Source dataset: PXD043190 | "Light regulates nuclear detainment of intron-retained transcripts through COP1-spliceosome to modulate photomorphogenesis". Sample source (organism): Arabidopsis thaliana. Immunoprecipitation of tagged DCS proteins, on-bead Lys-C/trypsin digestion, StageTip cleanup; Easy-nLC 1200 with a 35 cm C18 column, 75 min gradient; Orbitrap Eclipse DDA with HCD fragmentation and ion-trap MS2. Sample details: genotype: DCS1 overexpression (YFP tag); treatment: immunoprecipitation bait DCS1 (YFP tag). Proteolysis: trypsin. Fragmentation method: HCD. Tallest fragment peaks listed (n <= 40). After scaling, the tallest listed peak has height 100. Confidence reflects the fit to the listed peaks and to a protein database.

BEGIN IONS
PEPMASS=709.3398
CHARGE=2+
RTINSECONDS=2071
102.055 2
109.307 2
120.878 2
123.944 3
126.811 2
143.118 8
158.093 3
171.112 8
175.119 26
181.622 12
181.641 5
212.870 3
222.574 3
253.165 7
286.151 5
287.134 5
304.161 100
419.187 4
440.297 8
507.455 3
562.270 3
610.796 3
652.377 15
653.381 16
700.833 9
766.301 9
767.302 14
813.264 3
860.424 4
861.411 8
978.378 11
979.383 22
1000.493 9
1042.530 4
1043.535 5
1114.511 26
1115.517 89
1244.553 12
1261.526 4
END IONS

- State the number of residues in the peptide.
  The peptide has 12 residues.

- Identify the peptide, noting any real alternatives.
  - AVLRPDMSEDER - very high

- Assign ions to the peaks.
  - imm E, 102.055
- a2+, 143.118
- y1-NH3+, 158.093
- b2+, 171.112
- y1+, 175.119
- y2-H2O+, 286.151
- y2-NH3+, 287.134
- y2+, 304.161
- y3+, 419.187
- b4+, 440.297
- b6+, 652.377
- p-NH3++, 700.833
- y6+, 766.301
- y8+, 978.378
- b10+, 1114.511

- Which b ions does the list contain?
  b2, b4, b6 and b10.

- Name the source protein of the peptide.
  Small ribosomal subunit protein bS6c (RPS6, Q8VY91), residues 107 to 118; the same sequence is also encoded elsewhere (other genes: 1).

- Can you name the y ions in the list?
  y1, y2, y3, y6 and y8.

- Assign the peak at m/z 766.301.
  m/z 766.301 is identified as y6+, representing the last 6 residues (MSEDER), charge 1+.